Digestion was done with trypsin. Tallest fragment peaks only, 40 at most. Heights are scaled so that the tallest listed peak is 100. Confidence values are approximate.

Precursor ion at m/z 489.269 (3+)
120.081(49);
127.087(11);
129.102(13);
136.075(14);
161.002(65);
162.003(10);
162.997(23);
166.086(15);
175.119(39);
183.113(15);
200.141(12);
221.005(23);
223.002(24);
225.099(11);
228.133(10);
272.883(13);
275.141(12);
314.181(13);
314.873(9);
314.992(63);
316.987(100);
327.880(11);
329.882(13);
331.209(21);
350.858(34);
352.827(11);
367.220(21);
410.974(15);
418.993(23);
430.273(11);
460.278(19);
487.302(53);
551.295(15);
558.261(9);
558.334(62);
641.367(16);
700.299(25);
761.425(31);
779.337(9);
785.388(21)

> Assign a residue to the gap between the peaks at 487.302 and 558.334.
The spacing of 71.032 matches alanine (A), whose residue mass is 71.037.

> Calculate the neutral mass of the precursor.
Result 1464.785 Da; calc: (m/z − 1.00728) × 3.

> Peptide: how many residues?
Residue count: 15.

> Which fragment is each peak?
129.102 -> a2 | 175.119 -> y1 | 228.133 -> int(AGV) | 314.181 -> y3-NH3 | 331.209 -> y3 | 430.273 -> y4 | 487.302 -> y5 | 551.295 -> b6 | 558.334 -> y6 | 761.425 -> b8

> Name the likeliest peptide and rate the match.
VGLHSGPLM(+15.99)AGVVGR - confident, 99%

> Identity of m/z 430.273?
m/z 430.273 is labelled y4, which refers to the last 4 residues (VVGR), charge 1+.

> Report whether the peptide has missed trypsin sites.
No, none.

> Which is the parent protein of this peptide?
guanylate cyclase (PTSG_01944, F2TZE7, Salpingoeca rosetta), residues 620 to 634; number of other genes with the same peptide: 7.

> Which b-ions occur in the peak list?
b6 and b8.